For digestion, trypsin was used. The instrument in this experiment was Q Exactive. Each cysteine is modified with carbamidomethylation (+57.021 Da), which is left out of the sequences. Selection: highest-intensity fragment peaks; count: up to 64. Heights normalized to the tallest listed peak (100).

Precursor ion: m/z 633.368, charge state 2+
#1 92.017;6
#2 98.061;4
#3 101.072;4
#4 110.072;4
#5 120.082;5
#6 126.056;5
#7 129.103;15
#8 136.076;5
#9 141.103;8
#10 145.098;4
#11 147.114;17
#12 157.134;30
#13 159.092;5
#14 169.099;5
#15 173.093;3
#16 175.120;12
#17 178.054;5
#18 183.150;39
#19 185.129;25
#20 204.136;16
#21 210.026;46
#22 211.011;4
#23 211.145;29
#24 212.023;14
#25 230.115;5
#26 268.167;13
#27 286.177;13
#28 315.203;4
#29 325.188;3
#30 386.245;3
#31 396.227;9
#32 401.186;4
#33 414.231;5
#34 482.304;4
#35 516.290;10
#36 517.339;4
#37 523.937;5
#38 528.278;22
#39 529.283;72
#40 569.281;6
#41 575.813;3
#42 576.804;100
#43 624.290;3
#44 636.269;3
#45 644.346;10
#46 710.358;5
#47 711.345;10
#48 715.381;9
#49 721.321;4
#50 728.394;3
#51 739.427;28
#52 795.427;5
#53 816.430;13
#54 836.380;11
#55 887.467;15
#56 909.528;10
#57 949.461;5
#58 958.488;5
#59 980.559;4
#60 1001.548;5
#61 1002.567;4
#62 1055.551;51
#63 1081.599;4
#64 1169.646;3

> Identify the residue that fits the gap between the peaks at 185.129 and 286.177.
The step is 101.048; threonine (T) has residue mass 101.048 and matches it.

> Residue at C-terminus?
K (lysine).

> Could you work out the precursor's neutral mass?
By the relation M = (m/z − 1.00728) × 2, M is 1264.721 Da.

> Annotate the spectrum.
147.114 = y1 +K | 529.283 = y5 | 739.427 = y7 +PI | 909.528 = y9 +GL | 980.559 = y10 +A | 185.129 = b2 +AL | 286.177 = b3 +T | 414.231 = b5 +AG | 129.103 = y1-H2O | 268.167 = b3-H2O | 396.227 = b5-H2O | 157.134 = a2 | 386.245 = a5 | 230.115 = internal TAG

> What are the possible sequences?
ALTAGLPIPPGMK (confidence 99%)